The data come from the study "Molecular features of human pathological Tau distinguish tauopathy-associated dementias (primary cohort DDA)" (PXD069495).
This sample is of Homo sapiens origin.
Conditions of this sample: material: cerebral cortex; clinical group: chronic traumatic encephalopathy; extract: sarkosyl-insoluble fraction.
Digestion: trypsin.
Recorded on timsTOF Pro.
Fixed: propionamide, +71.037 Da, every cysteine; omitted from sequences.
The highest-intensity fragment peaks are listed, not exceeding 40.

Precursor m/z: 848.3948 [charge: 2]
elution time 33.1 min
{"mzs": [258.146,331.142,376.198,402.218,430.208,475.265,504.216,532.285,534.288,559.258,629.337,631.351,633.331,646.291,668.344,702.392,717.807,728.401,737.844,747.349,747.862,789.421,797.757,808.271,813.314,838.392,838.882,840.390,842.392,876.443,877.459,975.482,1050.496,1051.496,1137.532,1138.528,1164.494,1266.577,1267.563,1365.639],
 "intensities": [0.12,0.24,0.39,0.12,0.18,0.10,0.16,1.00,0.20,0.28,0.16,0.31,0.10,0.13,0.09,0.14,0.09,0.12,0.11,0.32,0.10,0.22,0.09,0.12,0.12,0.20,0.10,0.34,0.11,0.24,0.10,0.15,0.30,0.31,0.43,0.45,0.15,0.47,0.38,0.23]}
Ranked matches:
  AMQVESCSSAVGVSNR - 99%
Monoisotopic mass: 1694.7716 Da | Precursor error: +2.0 ppm | Bonds covered: 12 of 15 | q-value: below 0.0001 | Order not fixed by the main ion series: A1-M2, S14-R16
Assignments: y3 = 376.198 | y4 = 475.265 | y5 = 532.285 | y6 = 631.351 | y7 = 702.392 | y8 = 789.421 | y9 = 876.443 | y10 = 1050.496 | y11 = 1137.532 | y12 = 1266.577 | y13 = 1365.639 | y14^2 = 747.349 | b3 = 331.142 | b4 = 430.208 | b5 = 559.258 | b6 = 646.291 | b11 = 1164.494 | a4 = 402.218 | internal-SAV = 258.146 | y10+i = 1051.496 | y11+i = 1138.528